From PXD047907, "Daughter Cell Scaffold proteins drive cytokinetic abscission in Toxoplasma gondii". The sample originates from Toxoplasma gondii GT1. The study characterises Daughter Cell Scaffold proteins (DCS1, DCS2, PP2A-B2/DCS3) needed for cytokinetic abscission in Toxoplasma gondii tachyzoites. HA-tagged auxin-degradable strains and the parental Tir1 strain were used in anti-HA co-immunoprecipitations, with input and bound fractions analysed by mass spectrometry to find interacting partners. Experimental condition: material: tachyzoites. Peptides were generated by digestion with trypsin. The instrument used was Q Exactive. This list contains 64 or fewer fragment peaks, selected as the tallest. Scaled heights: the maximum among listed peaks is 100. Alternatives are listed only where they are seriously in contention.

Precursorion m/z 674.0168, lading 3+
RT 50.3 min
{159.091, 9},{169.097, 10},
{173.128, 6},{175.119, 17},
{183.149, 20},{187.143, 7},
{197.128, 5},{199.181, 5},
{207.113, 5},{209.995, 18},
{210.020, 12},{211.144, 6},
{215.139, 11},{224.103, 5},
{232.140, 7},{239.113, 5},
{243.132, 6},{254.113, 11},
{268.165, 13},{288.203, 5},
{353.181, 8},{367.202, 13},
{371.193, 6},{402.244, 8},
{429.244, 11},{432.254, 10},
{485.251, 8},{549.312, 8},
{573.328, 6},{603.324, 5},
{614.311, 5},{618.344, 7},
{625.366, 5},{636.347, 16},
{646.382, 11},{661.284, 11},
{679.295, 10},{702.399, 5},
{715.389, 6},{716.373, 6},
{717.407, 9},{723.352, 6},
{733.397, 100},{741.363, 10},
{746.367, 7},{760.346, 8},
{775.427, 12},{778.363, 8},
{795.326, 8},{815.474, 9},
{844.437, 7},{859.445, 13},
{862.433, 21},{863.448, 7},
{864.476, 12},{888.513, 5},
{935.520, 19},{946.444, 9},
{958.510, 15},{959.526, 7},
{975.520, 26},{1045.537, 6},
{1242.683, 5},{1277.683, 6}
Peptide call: VSEESFVPAVIEPSFGIGR
Estimated confidence: firm, 99%
PTMs: none
Calculated mass: 2019.0313 Da
Precursor mass error: -1.4 ppm
Explained intensity: 53%
Bond coverage: 12 of 18
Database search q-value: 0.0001
Source protein: glycine--tRNA ligase (TGGT1_256990, S7UYX0)
Position in protein: 605-623
Species: Toxoplasma gondii
Fragment matches:
{159.091, 9} (none),{169.097, 10} (b2-H2O),
{173.128, 6} (none),{175.119, 17} (y1),
{183.149, 20} (none),{187.143, 7} (none),
{197.128, 5} (internal VP),{199.181, 5} (none),
{207.113, 5} (none),{209.995, 18} (none),
{210.020, 12} (none),{211.144, 6} (none),
{215.139, 11} (internal IE-CO),{224.103, 5} (none),
{232.140, 7} (y2),{239.113, 5} (none),
{243.132, 6} (internal IE),{254.113, 11} (none),
{268.165, 13} (internal VPA),{288.203, 5} (none),
{353.181, 8} (none),{367.202, 13} (y7++),
{371.193, 6} (none),{402.244, 8} (y4),
{429.244, 11} (none),{432.254, 10} (none),
{485.251, 8} (none),{549.312, 8} (y5),
{573.328, 6} (y11++),{603.324, 5} (none),
{614.311, 5} (none),{618.344, 7} (y6-H2O),
{625.366, 5} (none),{636.347, 16} (y6),
{646.382, 11} (none),{661.284, 11} (b6-H2O),
{679.295, 10} (b6),{702.399, 5} (none),
{715.389, 6} (y7-H2O),{716.373, 6} (y7-NH3),
{717.407, 9} (none),{723.352, 6} (none),
{733.397, 100} (y7),{741.363, 10} (none),
{746.367, 7} (none),{760.346, 8} (b7-H2O),
{775.427, 12} (none),{778.363, 8} (b7),
{795.326, 8} (none),{815.474, 9} (none),
{844.437, 7} (y8-H2O),{859.445, 13} (none),
{862.433, 21} (y8),{863.448, 7} (none),
{864.476, 12} (none),{888.513, 5} (none),
{935.520, 19} (none),{946.444, 9} (b9),
{958.510, 15} (y9-NH3),{959.526, 7} (none),
{975.520, 26} (y9),{1045.537, 6} (b10),
{1242.683, 5} (y12),{1277.683, 6} (none)